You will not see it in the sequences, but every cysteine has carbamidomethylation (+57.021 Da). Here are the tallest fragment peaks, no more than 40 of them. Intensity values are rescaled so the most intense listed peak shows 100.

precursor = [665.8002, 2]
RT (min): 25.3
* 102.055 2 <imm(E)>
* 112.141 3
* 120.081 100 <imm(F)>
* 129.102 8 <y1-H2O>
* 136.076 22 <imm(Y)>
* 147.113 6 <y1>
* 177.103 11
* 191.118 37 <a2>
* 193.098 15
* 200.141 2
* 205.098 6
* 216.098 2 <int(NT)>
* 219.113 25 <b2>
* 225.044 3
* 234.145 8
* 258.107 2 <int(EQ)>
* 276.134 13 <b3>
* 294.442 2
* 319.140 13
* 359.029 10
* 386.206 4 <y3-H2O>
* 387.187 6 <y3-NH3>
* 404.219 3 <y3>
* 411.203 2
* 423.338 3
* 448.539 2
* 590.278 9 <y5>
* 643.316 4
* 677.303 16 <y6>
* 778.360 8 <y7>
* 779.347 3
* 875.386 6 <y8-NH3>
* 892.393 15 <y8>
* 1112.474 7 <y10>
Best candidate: FAGYNTSGEQEK [99%]
PTMs: none
Molecular formula: C57H83N15O22
Calculated mass: 1329.5837 Da
Share of listed intensity explained: 77%
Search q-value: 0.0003
Protein match: Metallo-beta-lactamase (TPE_1223, S5ZZK3)
Location: 250-261
Order not fixed by the main ion series: F1-A2, G8-E9, Q10-E11

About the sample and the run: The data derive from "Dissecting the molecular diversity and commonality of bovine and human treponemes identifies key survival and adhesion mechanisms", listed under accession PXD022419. Sample details: organism: Treponema pedis; material: cell pellet. Cleaved with trypsin. The measurements were made on Q Exactive.